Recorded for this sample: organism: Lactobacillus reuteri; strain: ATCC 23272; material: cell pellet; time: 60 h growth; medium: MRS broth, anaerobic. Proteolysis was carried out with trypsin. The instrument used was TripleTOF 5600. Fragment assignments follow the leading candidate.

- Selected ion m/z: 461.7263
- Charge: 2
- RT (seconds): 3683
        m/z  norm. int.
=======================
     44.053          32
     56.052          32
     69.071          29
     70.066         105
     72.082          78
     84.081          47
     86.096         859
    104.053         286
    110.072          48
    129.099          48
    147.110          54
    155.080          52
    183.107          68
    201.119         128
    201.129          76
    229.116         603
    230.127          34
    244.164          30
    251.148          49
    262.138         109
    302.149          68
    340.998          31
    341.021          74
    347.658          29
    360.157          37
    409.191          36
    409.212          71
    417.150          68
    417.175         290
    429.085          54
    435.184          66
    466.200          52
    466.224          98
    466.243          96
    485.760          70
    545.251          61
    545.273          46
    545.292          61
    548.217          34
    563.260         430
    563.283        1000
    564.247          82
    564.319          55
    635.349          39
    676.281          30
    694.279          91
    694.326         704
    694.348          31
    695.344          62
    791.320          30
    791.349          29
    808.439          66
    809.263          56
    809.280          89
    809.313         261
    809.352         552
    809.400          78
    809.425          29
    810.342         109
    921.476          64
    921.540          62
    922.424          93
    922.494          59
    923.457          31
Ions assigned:
  147.110 y1 +K
  262.138 y2 +D
  409.212 y3 +F
  466.224 y4 +G
  563.283 y5 +P
  694.326 y6 +M
  347.658 y6++
  809.352 y7 +D
  229.116 b2 +ID
  360.157 b3 +M
  129.099 y1-H2O
  545.273 y5-H2O
  791.349 y7-H2O
  201.119 a2
  922.424 prec
  155.080 int. PG
  302.149 int. PGF
  417.175 int. PGFD
  70.066 immonium P
  84.081 immonium K-NH3
  86.096 immonium L/I
  104.053 immonium M
  810.342 y7 M+1
Proposed sequence: IDMPGFDK
Probability correct: 99%
Other candidates: -
Modified residues: none | Theoretical neutral mass: 921.4266 Da | Intensity explained: 66% | Cleavages seen: 7 of 7 | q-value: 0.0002 | From protein: Heat shock protein Hsp20 (Lreu_1307, A5VL40) | Position in protein: 52-59 | Species: Limosilactobacillus reuteri | Observed mass: 921.438 Da | Order not shown by the fragments: none